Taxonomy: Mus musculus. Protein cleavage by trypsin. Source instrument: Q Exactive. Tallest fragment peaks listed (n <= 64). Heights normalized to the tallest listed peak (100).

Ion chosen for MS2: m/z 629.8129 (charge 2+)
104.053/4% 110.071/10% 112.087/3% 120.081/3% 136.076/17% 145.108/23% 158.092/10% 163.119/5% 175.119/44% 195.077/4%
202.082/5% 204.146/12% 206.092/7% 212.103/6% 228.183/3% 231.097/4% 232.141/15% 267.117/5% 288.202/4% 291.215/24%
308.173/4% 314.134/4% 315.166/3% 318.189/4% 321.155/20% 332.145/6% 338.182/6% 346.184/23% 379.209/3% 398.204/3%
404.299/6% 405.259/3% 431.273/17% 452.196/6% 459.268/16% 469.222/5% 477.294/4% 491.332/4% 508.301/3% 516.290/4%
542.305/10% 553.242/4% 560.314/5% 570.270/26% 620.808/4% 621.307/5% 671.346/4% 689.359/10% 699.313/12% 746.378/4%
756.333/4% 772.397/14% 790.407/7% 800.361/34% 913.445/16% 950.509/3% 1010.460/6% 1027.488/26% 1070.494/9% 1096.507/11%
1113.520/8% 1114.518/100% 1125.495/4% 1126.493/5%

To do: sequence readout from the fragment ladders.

Charge 2+ and m/z 629.8129 put the neutral mass of the precursor at 1257.611 Da.

y ladder (C-terminus first), start = water + proton (19.018):
y1 175.119: +156.101 = R
y2 338.182: +163.063 = Y
y3 469.222: +131.040 = M
y4 570.270: +101.048 = T
y5 699.313: +129.043 = E
y6 800.361: +101.048 = T
y7 913.445: +113.084 = L/I
y8 1027.488: +114.043 = N
The whole peptide (MH+) lies 231.13 above the last y ion, matching S with the terminal +144.10

With a proton (1.007) as the starting point, the b ladder from the N-terminus reads:
b1 232.141: +231.134 = S with the terminal +144.10
b2 346.184: +114.043 = N
b3 459.268: +113.084 = L/I
b4 560.314: +101.046 = T
b5 689.359: +129.045 = E
b6 790.407: +101.048 = T
Delta (MH+ - H2O - last b): 450.20 = a gap (residues unknown)

Calculated mass 1257.615 Da; matched peptide [iTRAQ4plex]-SNLTETMYR. Telling L from I takes more than these masses.

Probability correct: 0.99
Assignments: 104.053 = immonium M, 112.087 = immonium R-NH3, 136.076 = immonium Y, 145.108 = cleaved tag, 158.092 = y1-NH3, 175.119 = y1, 204.146 = a1, 231.097 = internal TE, 232.141 = b1, 314.134 = internal TET-H2O, 318.189 = a2, 321.155 = y2-NH3, 332.145 = internal TET, 338.182 = y2, 346.184 = b2, 431.273 = a3, 452.196 = y3-NH3, 459.268 = b3, 469.222 = y3, 542.305 = b4-H2O, 553.242 = y4-NH3, 560.314 = b4, 570.270 = y4, 620.808 = p-H2O^2, 621.307 = p-NH3^2, 671.346 = b5-H2O, 689.359 = b5, 699.313 = y5, 772.397 = b6-H2O, 790.407 = b6, 800.361 = y6, 913.445 = y7, 1010.460 = y8-NH3, 1027.488 = y8